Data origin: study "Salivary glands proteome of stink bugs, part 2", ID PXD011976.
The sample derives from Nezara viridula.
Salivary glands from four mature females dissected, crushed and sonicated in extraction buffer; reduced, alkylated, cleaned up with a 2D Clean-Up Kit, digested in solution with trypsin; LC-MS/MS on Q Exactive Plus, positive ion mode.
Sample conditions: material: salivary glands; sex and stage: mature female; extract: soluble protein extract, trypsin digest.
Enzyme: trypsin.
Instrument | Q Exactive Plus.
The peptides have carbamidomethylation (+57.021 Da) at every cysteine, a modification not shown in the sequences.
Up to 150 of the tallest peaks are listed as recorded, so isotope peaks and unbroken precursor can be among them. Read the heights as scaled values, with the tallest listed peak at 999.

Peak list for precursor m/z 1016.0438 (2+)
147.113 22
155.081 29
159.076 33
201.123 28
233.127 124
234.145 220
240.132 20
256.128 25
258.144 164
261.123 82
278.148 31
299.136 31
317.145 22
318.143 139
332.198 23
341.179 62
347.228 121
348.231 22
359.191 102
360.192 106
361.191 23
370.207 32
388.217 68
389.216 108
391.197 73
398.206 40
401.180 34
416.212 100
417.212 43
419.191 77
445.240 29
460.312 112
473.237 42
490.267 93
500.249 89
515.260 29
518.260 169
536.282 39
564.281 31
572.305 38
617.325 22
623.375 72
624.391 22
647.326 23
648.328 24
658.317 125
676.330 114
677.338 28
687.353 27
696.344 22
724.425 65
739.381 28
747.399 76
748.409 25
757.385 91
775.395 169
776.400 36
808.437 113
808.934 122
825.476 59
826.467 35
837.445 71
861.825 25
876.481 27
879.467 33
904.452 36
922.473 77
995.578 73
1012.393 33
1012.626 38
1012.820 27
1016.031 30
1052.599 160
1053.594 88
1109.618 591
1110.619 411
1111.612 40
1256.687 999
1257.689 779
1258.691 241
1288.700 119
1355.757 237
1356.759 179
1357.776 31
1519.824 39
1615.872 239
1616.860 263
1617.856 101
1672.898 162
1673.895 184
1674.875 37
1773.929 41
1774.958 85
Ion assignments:
y(1): 147.113
y(2): 234.145
y(3): 347.228
y(4): 460.312
y(5): 623.375
y(6): 724.425
y(7): 825.476
y(9): 995.578
y(10): 1052.599
y(11): 1109.618
y(12): 1256.687
y(13): 1355.757
y(15): 1615.872
y(15)^2: 808.437
y(16): 1672.898
y(17): 1773.929
b(2): 159.076
b(3): 258.144
b(4): 359.191
b(5): 416.212
b(7): 676.330
b(8): 775.395
b(9): 922.473
b(3)-H2O: 240.132
b(4)-H2O: 341.179
b(5)-H2O: 398.206
b(7)-H2O: 658.317
b(8)-H2O: 757.385
b(9)-H2O: 904.452
a(5): 388.217
a(8): 747.399
int GP: 155.081
int VT: 201.123
int PY-CO: 233.127
int TGP: 256.128
int PY: 261.123
int GPY: 318.143
int PYV: 360.192
int GPYV: 417.212
int TGPY: 419.191
int PYVFG: 564.281
y(3) M+1: 348.231
b(7) M+1: 677.338
a(8) M+1: 748.409
b(8) M+1: 776.400
y(15)^2 M+1: 808.934
y(10) M+1: 1053.594
y(11) M+1: 1110.619
y(12) M+1: 1257.689
y(12) M+2: 1258.691
y(13) M+1: 1356.759
y(16) M+1: 1673.895
Potential peptides: {"TGVTGPYVFGGGLTTYLLSK": "very strong"}
Calculated mass: 2030.0724 Da
Mass error: +0.3 ppm
Cleavages seen: 16 of 19
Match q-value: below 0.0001
From protein: ATP synthase subunit b (NEZAVI_LOCUS11352, A0A9P0HHE3)
Protein's organism: Nezara viridula
Order not shown by the fragments: T1-G2, P6-Y7, G12-L13